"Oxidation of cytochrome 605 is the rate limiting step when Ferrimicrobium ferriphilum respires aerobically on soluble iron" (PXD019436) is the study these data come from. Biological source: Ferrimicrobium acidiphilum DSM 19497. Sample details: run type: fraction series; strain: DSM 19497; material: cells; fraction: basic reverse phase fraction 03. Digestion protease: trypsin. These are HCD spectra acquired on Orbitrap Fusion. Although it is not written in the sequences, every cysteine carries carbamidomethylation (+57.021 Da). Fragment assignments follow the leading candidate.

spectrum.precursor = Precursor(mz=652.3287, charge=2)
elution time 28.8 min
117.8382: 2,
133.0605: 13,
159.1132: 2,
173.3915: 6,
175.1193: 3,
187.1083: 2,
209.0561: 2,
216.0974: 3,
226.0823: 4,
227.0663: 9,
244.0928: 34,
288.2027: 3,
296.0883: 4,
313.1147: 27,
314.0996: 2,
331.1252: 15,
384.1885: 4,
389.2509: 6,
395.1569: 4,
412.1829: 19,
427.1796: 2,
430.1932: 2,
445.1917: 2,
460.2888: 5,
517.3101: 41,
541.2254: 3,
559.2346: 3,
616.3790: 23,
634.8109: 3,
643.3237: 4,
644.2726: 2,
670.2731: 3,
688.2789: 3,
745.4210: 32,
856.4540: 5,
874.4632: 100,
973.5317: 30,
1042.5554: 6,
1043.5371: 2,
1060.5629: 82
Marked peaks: y1 = 175.1193; y2 = 288.2027; y3 = 389.2509; y4 = 460.2888; y5 = 517.3101; y6 = 616.3790; y7 = 745.4210; y8 = 874.4632; y9 = 973.5317; y10 = 1060.5629; b2 = 244.0928; b3 = 331.1252; b4 = 430.1932; b5 = 559.2346; b6 = 688.2789; y8-H2O = 856.4540; y10-H2O = 1042.5554; y10-NH3 = 1043.5371; b2-H2O = 226.0823; b2-NH3 = 227.0663; b3-H2O = 313.1147; b3-NH3 = 314.0996; b4-H2O = 412.1829; b5-H2O = 541.2254; b6-H2O = 670.2731; a2 = 216.0974; prec-H2O 2+ = 643.3237; internal-SV-CO = 159.1132; internal-SV = 187.1083; internal-SVEQ(+0.98) = 445.1917
Likeliest peptide: DQSVEQ(+0.98)VGATLR 99%
Elemental formula: C53H90N16O22; Species: Ferrimicrobium acidiphilum; Neutral mass: 1302.643 Da; Order not fixed by the main ion series: D1-Q2